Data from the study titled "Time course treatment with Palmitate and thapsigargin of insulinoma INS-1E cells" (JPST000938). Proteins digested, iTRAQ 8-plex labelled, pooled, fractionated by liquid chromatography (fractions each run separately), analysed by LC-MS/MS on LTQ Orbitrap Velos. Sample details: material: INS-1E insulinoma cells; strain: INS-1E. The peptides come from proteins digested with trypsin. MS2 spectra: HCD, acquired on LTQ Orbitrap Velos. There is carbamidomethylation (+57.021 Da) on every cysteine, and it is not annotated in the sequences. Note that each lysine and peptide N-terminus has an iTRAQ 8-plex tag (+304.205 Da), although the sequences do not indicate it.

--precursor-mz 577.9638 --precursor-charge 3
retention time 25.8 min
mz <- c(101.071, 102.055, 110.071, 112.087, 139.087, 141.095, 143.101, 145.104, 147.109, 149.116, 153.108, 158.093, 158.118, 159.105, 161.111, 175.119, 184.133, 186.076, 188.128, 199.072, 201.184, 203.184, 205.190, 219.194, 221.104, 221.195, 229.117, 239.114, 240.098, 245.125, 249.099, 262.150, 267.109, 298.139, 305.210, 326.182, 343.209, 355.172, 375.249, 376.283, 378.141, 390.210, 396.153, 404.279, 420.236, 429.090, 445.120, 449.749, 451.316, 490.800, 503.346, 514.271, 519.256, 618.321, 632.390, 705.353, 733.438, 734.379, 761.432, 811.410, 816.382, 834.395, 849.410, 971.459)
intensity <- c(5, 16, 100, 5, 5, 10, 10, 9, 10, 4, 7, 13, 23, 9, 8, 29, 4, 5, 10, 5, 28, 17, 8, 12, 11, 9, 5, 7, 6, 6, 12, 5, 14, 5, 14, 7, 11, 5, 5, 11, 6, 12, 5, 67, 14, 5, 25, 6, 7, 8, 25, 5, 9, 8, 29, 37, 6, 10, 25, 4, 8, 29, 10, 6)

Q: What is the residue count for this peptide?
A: Residue count: 12.

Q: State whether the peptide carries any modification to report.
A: No.

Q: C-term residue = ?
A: R (arginine).

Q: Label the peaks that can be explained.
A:
- y1 +R, 175.119
- y2 +S, 262.150
- y3 +Q, 390.210
- y4 +E, 519.256
- y5 +V, 618.321
- y6 +S, 705.353
- y7 +E, 834.395
- y8 +H, 971.459
- b1 +V, 404.279
- b2 +V, 503.346
- b3 +E, 632.390
- b4 +E, 761.432
- b5++ +H, 449.749
- b6++ +E, 514.271
- y1-NH3, 158.093
- y2-NH3, 245.125
- y7-H2O, 816.382
- a1, 376.283
- a4, 733.438
- int(VE), 229.117
- int(EH-CO), 239.114
- int(EH-H2O), 249.099
- int(EH), 267.109
- int(EEH-H2O), 378.141
- int(EEH), 396.153
- imm. Q, 101.071
- imm. E, 102.055
- imm. H, 110.071
- imm. R-NH3, 112.087
- intact tag, 305.210

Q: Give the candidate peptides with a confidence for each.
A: VVEEHESVEQSR, almost certain, 99%

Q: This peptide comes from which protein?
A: ubiquitinyl hydrolase 1 (Usp32, A0ABK0LXJ2, Rattus norvegicus), residues 1286 to 1297 (shared; other genes: 1).

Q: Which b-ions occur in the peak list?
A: b1, b2, b3, b4, b5 and b6.

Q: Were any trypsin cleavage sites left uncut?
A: None.